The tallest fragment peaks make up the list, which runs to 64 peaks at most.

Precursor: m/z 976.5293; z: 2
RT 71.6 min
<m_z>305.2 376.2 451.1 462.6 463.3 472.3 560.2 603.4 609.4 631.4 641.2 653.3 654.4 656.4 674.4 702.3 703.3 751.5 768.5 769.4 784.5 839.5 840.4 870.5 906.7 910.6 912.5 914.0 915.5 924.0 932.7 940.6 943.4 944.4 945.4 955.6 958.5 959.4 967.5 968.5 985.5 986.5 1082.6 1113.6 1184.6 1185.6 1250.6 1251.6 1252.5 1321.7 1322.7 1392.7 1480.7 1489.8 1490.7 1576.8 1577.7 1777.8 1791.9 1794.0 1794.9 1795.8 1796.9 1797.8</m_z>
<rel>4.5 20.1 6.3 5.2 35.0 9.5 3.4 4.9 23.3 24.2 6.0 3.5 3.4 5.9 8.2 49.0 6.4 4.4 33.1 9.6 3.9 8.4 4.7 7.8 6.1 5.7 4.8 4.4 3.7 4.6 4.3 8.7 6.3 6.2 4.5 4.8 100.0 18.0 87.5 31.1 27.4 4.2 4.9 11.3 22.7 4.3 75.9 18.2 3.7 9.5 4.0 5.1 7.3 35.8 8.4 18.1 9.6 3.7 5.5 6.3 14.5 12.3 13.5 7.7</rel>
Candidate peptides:
  (+304.21)-ASPAAPADGAAPAQPSIR (confidence 99%)
Modifications: a TMTpro tag on the N-terminus
Precursor mass error: -0.4 ppm
Matched intensity: 55%
Cleavages seen: 12 of 17
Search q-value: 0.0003
Protein: Calmodulin-regulated spectrin-associated protein 3 (CAMSAP3, Q9P1Y5)
Position in protein: 192-209
Taxon: Homo sapiens
Observed mass: 1951.044 Da
Order taken from the database: P6-A7, P12-Q14, P15-I17
Assignments: 472.3 y4, 768.5 y7, 839.5 y8, 910.6 y9, 1082.6 y11, 1250.6 y13, 1321.7 y14, 1392.7 y15, 1489.8 y16, 1576.8 y17, 376.2 b1, 463.3 b2, 560.2 b3, 631.4 b4, 702.3 b5, 870.5 b7, 985.5 b8, 1113.6 b10, 1184.6 b11, 1480.7 b14, 1777.8 b17, 653.3 y6-H2O, 751.5 y7-NH3, 603.4 a4, 674.4 a5, 703.3 b5 iso1, 769.4 y7 iso1, 840.4 y8 iso1, 986.5 b8 iso1, 1185.6 b11 iso1, 1251.6 y13 iso1, 1322.7 y14 iso1, 1490.7 y16 iso1, 1577.7 y17 iso1

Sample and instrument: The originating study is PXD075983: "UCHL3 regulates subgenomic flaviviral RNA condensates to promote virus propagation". Taxon: Homo sapiens. Conditions of this sample: strain: HEK293; material: streptavidin pulldown of cell lysate; extract: biotinylated proteins (BASU proximity labelling, streptavidin enrichment); mixed conditions: ZIKV sfRNA-BoxB or control RNA motif, Zika virus or mock infection. Proteolysis was carried out with trypsin. Setup: Q Exactive HF, CID. The fragment scans are low resolution (about ±0.5 m/z).